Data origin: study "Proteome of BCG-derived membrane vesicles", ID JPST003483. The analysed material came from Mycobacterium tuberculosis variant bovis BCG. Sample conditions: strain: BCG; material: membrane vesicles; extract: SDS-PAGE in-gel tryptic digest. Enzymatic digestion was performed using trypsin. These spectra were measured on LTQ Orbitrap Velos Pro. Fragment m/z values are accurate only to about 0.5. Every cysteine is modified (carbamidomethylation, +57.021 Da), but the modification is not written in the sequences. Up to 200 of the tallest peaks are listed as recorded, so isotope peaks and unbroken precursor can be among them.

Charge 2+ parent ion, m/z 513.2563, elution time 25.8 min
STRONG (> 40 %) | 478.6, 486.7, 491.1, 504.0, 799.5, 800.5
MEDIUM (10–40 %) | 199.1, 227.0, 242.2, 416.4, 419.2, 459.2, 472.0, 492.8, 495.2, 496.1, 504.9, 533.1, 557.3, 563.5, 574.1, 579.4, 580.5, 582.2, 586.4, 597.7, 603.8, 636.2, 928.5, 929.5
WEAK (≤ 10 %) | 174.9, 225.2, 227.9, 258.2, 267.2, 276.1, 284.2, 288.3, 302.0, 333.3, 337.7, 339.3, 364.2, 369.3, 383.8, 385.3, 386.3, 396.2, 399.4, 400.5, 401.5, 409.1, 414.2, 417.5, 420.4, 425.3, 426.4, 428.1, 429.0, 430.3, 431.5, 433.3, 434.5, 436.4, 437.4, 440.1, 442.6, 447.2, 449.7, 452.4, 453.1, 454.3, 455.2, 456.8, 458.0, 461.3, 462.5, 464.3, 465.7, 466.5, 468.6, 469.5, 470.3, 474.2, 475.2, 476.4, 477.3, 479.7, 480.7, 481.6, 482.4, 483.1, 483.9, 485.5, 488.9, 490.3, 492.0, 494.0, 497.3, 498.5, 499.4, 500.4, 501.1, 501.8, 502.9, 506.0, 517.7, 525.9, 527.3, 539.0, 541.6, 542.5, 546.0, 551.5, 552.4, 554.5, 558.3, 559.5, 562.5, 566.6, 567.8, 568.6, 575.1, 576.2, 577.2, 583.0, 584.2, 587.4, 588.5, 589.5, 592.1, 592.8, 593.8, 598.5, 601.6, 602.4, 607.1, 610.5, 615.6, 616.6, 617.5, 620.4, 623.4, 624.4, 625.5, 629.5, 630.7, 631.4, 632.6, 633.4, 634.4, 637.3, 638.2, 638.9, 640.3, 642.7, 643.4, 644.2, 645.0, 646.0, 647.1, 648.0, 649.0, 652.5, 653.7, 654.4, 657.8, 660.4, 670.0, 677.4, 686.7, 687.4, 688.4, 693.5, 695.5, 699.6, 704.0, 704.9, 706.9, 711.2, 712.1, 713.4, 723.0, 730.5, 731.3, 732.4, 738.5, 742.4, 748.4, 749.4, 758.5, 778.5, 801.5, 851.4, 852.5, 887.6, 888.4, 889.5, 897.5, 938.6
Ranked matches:
* PEGYYQIR - confident, 99%
Calculated monoisotopic mass: 1024.4978 Da
Precursor mass error: +0.2 ppm
Share of listed intensity explained: 27%
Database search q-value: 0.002
From protein: Putative isocitrate lyase subunit B (aceAb, O07717)
Position in protein: 61-68
Taxon: Mycobacterium tuberculosis
Peptide ends: one end was not made by the enzyme
Order taken from the database: none
Peaks accounted for: 199.1 a2 | 227.0 b2 | 284.2 b3 | 288.3 y2 | 416.4 y3 | 447.2 b4 | 504.0 p-H2O++ | 579.4 y4 | 580.5 y4 isotope | 799.5 y6 | 800.5 y6 isotope | 851.4 b7 | 928.5 y7 | 929.5 y7 isotope